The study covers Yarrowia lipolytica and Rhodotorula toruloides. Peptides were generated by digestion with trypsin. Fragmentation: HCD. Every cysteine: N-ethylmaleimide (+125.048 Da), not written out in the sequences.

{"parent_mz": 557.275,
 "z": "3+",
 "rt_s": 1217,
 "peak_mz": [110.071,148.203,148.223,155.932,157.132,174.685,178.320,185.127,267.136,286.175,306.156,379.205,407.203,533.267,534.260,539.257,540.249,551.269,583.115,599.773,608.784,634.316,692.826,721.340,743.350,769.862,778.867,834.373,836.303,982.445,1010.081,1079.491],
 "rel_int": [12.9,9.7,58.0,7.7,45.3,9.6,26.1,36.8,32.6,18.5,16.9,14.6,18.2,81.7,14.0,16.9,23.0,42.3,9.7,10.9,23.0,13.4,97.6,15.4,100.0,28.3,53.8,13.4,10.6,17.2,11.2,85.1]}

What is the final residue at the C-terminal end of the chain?
R, arginine.

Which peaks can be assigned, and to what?
| m/z | ion |
|---|---|
| 110.071 | immonium H |
| 157.132 | a2 |
| 185.127 | b2 |
| 267.136 | y5^2 |
| 286.175 | b3 |
| 306.156 | int. PAH |
| 379.205 | b8-18^2 |
| 407.203 | int. TPAH |
| 533.267 | y5 |
| 540.249 | y11^2 |
| 551.269 | precursor-18^3 |
| 599.773 | y12-18^2 |
| 608.784 | y12^2 |
| 634.316 | y6 |
| 692.826 | y14^2 |
| 721.340 | y7 |
| 743.350 | y15^2 |
| 769.862 | y16-18^2 |
| 778.867 | y16^2 |
| 982.445 | y10 |
| 1079.491 | y11 |

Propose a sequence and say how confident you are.
1) LATPAHPSSSSTPSSSR | confident

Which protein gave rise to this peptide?
RED-like domain containing protein (Rt10032_c06g2835, A0A511KEL5, Rhodotorula toruloides), residues 10 to 26; it is shared, with other genes numbering 2.